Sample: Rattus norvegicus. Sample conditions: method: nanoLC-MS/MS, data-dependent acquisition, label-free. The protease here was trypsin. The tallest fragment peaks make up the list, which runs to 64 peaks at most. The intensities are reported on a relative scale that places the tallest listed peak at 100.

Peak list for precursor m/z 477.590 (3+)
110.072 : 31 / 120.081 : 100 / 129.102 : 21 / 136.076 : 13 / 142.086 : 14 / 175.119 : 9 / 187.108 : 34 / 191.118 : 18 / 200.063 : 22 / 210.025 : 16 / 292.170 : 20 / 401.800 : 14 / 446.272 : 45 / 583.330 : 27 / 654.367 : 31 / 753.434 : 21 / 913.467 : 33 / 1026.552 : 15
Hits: {"FEKLC(+57.02)VAHGITR": "99%"}
Mods: carbamidomethylation on C5
Protein: RCG31930 (Mup4, A0A8I6A4R9)
Residues: 153-164
Taxon: Rattus norvegicus
Observed mass: 1429.748 Da
Order not shown by the fragments: F1-K3, G9-T11
Marked peaks:
110.072 : 31 Imm-H / 120.081 : 100 Imm-F / 129.102 : 21 n/a / 136.076 : 13 n/a / 142.086 : 14 n/a / 175.119 : 9 y1 / 187.108 : 34 n/a / 191.118 : 18 n/a / 200.063 : 22 n/a / 210.025 : 16 n/a / 292.170 : 20 y5++ / 401.800 : 14 n/a / 446.272 : 45 y4 / 583.330 : 27 y5 / 654.367 : 31 y6 / 753.434 : 21 y7 / 913.467 : 33 y8 / 1026.552 : 15 y9